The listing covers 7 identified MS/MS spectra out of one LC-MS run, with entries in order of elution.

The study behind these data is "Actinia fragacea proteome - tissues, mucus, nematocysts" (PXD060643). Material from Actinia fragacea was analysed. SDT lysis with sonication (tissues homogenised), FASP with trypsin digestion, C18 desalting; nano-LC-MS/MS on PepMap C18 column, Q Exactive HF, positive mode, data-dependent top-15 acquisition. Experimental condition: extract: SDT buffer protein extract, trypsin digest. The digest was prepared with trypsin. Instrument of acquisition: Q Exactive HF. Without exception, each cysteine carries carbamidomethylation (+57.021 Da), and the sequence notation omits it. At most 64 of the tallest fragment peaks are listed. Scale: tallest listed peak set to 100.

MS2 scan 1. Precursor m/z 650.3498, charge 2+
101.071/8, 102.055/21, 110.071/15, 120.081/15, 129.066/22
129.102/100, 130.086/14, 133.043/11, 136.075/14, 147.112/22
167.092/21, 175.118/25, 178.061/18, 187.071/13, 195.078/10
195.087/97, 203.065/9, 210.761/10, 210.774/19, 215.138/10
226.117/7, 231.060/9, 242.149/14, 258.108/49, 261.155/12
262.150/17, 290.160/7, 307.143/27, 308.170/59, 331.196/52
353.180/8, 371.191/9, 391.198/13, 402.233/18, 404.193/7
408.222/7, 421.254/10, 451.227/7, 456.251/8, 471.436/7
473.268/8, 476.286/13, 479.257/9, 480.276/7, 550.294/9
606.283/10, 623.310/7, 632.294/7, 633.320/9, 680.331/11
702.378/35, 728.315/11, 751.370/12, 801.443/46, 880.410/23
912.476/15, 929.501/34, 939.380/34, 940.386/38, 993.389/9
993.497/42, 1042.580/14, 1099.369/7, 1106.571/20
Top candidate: AGELQVTQAAPSK
Confidence in the match: confident, 99%
Molecular formula: C55H94N16O20
Monoisotopic mass: 1298.6830 Da
From protein: Splicing factor 3B subunit 1 (LOC116293217, A0A6P8HJB8)
Measured neutral mass: 1298.685 Da
Peak assignments: 147.112 is y1+, 331.196 is y3+, 402.233 is y4+, 473.268 is y5+, 702.378 is y7+, 801.443 is y8+, 929.501 is y9+, 1042.580 is y10+, 129.066 is b2+, 258.108 is b3+, 371.191 is b4+, 129.102 is y1-H2O+, 130.086 is y1-NH3+, 912.476 is y9-NH3+, 353.180 is b4-H2O+, 101.071 is a2+, 102.055 is E immonium

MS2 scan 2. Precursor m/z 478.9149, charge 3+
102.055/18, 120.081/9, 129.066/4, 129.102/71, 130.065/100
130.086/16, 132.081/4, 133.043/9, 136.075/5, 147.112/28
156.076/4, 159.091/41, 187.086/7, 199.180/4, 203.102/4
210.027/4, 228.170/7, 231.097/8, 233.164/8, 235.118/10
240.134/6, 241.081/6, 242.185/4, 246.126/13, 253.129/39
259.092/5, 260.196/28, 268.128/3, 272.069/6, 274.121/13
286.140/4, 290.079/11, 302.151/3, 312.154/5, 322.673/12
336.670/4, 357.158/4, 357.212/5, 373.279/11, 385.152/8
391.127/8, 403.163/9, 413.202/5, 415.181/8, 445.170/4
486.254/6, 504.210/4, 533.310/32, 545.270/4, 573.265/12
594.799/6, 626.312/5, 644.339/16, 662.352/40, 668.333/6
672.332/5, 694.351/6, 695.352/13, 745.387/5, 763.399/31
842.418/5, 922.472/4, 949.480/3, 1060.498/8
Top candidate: VKEEWTECILK
Confidence in the match: confident, 99%
Molecular formula: C64H103N15O20S
Monoisotopic mass: 1433.7225 Da
From protein: Hemicentin-1-like (LOC116297261, A0A6P8I0R0)
Measured neutral mass: 1433.723 Da
Peak assignments: 147.112 is y1+, 260.196 is y2+, 373.279 is y3+, 533.310 is y4+, 662.352 is y5+, 763.399 is y6+, 949.480 is y7+, 668.333 is y10++, 228.170 is b2+, 357.212 is b3+, 486.254 is b4+, 672.332 is b5+, 336.670 is b5++, 129.102 is y1-H2O+, 130.086 is y1-NH3+, 242.185 is y2-H2O+, 644.339 is y5-H2O+, 322.673 is y5-H2O++, 745.387 is y6-H2O+, 235.118 is b4-NH3++, 385.152 is internal-ECI-H2O, 391.127 is internal-TEC, 403.163 is internal-ECI, 445.170 is internal-EEW, 504.210 is internal-TECI, 573.265 is internal-KEEW, 102.055 is E immonium, 133.043 is C(cam) immonium, 159.091 is W immonium

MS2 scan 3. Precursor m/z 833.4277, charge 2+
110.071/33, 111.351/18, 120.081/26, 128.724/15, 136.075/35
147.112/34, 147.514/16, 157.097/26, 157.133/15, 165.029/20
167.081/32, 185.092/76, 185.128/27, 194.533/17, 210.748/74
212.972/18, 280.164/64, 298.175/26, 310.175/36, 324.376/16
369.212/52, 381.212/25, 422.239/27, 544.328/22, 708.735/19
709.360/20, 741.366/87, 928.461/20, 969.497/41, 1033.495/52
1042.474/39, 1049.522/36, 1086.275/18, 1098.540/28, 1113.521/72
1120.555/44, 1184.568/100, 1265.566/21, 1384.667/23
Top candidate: IAPSIAADM(+15.99)GLQTAYK
Confidence in the match: confident, 99%
Molecular formula: C73H120N18O24S
Monoisotopic mass: 1664.8444 Da
From protein: A disintegrin and metalloproteinase with thrombospondin motifs 18-like (LOC116295494, A0A6P8HS17)
Measured neutral mass: 1664.841 Da
Peak assignments: 147.112 is y1+, 310.175 is y2+, 381.212 is y3+, 1042.474 is y9+, 1113.521 is y10+, 1384.667 is y13+, 741.366 is y14++, 185.128 is b2+, 369.212 is b4+, 1049.522 is y10-CH4SO+, 1120.555 is y11-CH4SO+, 157.133 is a2+, 280.164 is internal-PSI-H2O, 298.175 is internal-PSI, 136.075 is Y immonium

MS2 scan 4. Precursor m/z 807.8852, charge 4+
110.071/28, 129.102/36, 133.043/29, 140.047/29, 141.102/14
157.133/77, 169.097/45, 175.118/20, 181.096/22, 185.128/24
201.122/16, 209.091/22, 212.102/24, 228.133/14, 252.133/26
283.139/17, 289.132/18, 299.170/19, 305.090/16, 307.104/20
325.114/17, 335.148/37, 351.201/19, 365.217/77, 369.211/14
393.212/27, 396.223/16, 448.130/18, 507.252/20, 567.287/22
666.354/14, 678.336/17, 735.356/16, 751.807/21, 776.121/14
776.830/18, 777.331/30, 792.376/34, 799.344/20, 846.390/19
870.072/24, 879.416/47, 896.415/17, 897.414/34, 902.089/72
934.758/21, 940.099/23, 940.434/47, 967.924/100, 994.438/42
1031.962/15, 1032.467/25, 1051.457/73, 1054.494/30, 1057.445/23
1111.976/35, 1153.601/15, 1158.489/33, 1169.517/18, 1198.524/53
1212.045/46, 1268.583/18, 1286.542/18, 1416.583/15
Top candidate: EPAINPAISICKPGLDEHQTCGPYNQYR
Confidence in the match: probable, 90%
Molecular formula: C139H214N40O45S2
Monoisotopic mass: 3227.5128 Da
From protein: Dickkopf-related protein 3-like (LOC116298078, A0A6P8I128)
Measured neutral mass: 3227.512 Da
Peak assignments: 175.118 is y1+, 897.414 is y7+, 1057.445 is y8+, 1158.489 is y9+, 1286.542 is y10+, 776.830 is y12++, 967.924 is y16++, 1031.962 is y17++, 1111.976 is y18++, 1212.045 is y20++, 1268.583 is y21++, 902.089 is y23+++, 940.099 is y24+++, 209.091 is b2-H2O+, 393.212 is b4-H2O+, 507.252 is b5-H2O+, 283.139 is internal-NPA, 299.170 is internal-AIN, 369.211 is internal-PAIS, 396.223 is internal-PAIN, 110.071 is H immonium, 133.043 is C(cam) immonium, 777.331 is y12++ isotope, 940.434 is y24+++ isotope, 1032.467 is y17++ isotope

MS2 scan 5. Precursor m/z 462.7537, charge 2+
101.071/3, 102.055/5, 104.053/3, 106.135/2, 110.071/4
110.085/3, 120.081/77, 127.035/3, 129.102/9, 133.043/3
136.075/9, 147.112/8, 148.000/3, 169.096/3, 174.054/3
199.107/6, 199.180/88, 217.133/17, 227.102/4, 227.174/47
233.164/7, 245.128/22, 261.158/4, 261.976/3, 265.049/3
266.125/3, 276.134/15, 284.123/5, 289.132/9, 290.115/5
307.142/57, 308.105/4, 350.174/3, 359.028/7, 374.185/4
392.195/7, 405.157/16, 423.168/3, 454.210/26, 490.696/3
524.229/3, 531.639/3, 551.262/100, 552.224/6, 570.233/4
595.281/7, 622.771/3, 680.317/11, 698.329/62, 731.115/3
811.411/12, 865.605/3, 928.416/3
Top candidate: ILFPFCK
Confidence in the match: confident, 99%
Molecular formula: C46H69N9O9S
Monoisotopic mass: 923.4939 Da
From protein: Uncharacterized protein LOC116302490 isoform X2 (LOC116302490, A0A6P8IM15)
Measured neutral mass: 923.493 Da
Peak assignments: 147.112 is y1+, 307.142 is y2+, 454.210 is y3+, 551.262 is y4+, 276.134 is y4++, 698.329 is y5+, 811.411 is y6+, 227.174 is b2+, 129.102 is y1-H2O+, 289.132 is y2-H2O+, 290.115 is y2-NH3+, 199.180 is a2+, 217.133 is internal-FP-CO, 233.164 is internal-LF-CO, 245.128 is internal-FP, 261.158 is internal-LF, 308.105 is internal-FC, 392.195 is internal-FPF, 405.157 is internal-PFC, 552.224 is internal-FPFC, 120.081 is F immonium, 133.043 is C(cam) immonium

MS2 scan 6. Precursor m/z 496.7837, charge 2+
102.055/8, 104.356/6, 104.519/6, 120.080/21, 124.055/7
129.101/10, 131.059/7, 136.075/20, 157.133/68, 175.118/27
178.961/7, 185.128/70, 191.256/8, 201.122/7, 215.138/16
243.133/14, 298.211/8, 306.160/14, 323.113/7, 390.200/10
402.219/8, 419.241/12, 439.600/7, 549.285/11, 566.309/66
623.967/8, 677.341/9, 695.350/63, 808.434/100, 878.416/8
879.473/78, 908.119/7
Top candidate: IALEFLMR
Confidence in the match: confident, 99%
Molecular formula: C46H77N11O11S
Monoisotopic mass: 991.5525 Da
From protein: Uncharacterized protein LOC116292825 (LOC116292825, A0A6P8HTV0)
Measured neutral mass: 991.553 Da
Peak assignments: 175.118 is y1+, 306.160 is y2+, 419.241 is y3+, 566.309 is y4+, 695.350 is y5+, 808.434 is y6+, 879.473 is y7+, 185.128 is b2+, 298.211 is b3+, 402.219 is y3-NH3+, 549.285 is y4-NH3+, 677.341 is y5-H2O+, 157.133 is a2+, 215.138 is internal-LE-CO, 243.133 is internal-LE, 390.200 is internal-LEF, 102.055 is E immonium, 120.080 is F immonium

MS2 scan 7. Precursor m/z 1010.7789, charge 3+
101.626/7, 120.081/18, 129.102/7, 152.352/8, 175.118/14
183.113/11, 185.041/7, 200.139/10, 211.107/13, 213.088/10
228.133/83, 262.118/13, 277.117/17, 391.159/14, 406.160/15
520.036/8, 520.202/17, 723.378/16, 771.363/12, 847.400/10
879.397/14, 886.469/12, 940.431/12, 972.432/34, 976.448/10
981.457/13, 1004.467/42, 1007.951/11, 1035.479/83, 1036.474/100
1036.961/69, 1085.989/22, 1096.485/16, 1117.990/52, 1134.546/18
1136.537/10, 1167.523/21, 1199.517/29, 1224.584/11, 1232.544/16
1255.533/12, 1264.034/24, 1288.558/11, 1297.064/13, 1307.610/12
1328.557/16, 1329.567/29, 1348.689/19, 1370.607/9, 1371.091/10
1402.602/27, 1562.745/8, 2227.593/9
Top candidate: INFEEYYGAGESEGIM(+15.99)KDEESLNSFR
Confidence in the match: confident, 99%
Molecular formula: C131H192N32O49S
Monoisotopic mass: 3029.3237 Da
From protein: Reticulocalbin-3 (LOC116295890, A0A6P8HTJ0)
Measured neutral mass: 3029.315 Da
Peak assignments: 175.118 is y1+, 723.378 is y6+, 981.457 is y8+, 1096.485 is y9+, 1224.584 is y10+, 771.363 is y13++, 879.397 is y15++, 972.432 is y17++, 1007.951 is y18++, 1036.474 is y19++, 1117.990 is y20++, 1199.517 is y21++, 1264.034 is y22++, 1328.557 is y23++, 228.133 is b2+, 1307.610 is y11-CH4SO+, 847.400 is y15-CH4SO++, 940.431 is y17-CH4SO++, 1004.467 is y19-CH4SO++, 1085.989 is y20-CH4SO++, 1167.523 is y21-CH4SO++, 211.107 is b2-NH3+, 1255.533 is b11-H2O+, 200.139 is a2+, 262.118 is internal-NF, 277.117 is internal-FE, 391.159 is internal-NFE, 406.160 is internal-FEE, 520.202 is internal-NFEE, 120.081 is F immonium